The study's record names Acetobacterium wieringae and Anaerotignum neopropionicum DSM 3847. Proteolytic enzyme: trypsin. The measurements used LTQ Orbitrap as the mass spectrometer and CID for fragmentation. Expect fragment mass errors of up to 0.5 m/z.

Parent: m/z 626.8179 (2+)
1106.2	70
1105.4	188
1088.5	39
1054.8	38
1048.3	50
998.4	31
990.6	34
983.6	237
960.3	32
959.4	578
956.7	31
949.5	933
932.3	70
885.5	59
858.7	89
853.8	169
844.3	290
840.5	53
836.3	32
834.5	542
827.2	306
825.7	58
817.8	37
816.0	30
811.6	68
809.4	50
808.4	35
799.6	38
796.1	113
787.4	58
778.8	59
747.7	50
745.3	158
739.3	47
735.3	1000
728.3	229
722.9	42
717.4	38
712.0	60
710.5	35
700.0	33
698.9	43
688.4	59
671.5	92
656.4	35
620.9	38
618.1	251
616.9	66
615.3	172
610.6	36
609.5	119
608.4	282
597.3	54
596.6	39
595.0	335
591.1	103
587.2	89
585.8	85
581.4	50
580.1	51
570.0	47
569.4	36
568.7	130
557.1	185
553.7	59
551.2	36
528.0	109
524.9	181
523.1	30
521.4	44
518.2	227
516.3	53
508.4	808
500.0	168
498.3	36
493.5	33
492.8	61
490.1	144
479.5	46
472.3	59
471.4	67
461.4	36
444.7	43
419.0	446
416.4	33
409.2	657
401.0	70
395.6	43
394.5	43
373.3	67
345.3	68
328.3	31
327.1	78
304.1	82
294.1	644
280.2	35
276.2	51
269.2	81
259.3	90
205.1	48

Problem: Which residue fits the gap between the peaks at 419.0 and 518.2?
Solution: The peaks are 99.2 apart, matching valine (V) with residue mass 99.1.

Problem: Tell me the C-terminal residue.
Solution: Lysine, symbol K.

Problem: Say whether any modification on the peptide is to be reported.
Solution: Yes, namely oxidation on M10.

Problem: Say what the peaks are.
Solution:
  294.1 y2 +M[+15.9949]K
  409.2 y3 +D
  508.4 y4 +V
  735.3 y6 +NL
  834.5 y7 +V
  949.5 y8 +D
  524.9 y9 2+ +V
  1105.4 y10 +G
  205.1 b2 +FG
  304.1 b3 +V
  419.0 b4 +D
  518.2 b5 +V
  745.3 b7 +NL
  844.3 b8 +V
  959.4 b9 +D
  932.3 y8-NH3
  401.0 b4-H2O
  615.3 b6-NH3
  728.3 b7-NH3
  490.1 y4-H2O or a5
  618.1 p-H2O 2+
  960.3 b9 13C
  1106.2 y10 13C

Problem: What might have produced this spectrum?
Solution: FGVDVNLVDM[+15.9949]K
P(correct): 99%

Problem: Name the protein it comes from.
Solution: Elongation factor G (fusA_1, A0A1F2PGU8, Acetobacterium wieringae), residues 464 to 474; the same sequence is also encoded elsewhere (other genes: 1).

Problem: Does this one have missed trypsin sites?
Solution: Missed cleavages: none.

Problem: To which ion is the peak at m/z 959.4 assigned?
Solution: That peak, m/z 959.4, is b9: the first 9 residues (FGVDVNLVD), charge 1+.

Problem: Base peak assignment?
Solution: mz=735.3; ion=y6; description=the last 6 residues (NLVDMK), charge 1+